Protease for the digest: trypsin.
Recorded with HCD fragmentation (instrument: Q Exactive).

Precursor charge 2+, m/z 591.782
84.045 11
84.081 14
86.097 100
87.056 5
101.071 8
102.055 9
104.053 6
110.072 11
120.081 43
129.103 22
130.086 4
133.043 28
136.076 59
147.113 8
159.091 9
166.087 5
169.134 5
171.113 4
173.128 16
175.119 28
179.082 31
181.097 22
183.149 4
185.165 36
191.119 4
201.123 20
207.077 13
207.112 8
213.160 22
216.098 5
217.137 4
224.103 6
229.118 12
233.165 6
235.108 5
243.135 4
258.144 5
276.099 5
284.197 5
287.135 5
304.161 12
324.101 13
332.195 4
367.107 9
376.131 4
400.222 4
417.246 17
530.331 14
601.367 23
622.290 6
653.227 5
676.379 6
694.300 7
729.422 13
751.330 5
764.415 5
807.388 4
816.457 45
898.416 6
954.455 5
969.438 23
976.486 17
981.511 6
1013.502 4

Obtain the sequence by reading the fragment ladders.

The neutral mass of the precursor (m/z 591.782, 2+) is 1181.549 Da.

Stepping through the y ions from the C-terminus, beginning from water plus a proton (19.018):
y1 175.119: +156.101 = R
y2 304.161: +129.042 = E
y3 417.246: +113.085 = L/I
y4 530.331: +113.085 = L/I
y5 601.367: +71.036 = A
y6 729.422: +128.055 = Q
y7 816.457: +87.035 = S
y8 976.486: +160.029 = C(+57.02)
Delta (MH+ - last y): 206.07 = Y with the terminal +43.01

Reading the b ions from the N-terminus, with a proton (1.007) as the start:
b1 207.077: +206.070 = Y with the terminal +43.01
b2 367.107: +160.030 = C(+57.02)
b 653.227: +286.120 = residues not identified by this step

The sequence assigned to this spectrum is (carb)-YC(cam)SQALLER, and its computed mass is 1181.550 Da. The masses do not tell L from I, so that choice is not read from the ladders.

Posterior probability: 0.90
Peak assignments:
86.10 imm. L/I
136.08 imm. Y
816.46 y7
179.08 a1
133.04 imm. C(cam)
175.12 y1
601.37 y5
417.25 y3
976.49 y8
530.33 y4
207.08 b1
729.42 y6
304.16 y2
84.05 imm. E-H2O
367.11 b2
102.06 imm. E
101.07 imm. Q
216.10 internal SQ
653.23 b5
287.14 y2-NH3
376.13 internal C(cam)SQ
243.14 internal LE
400.22 y3-NH3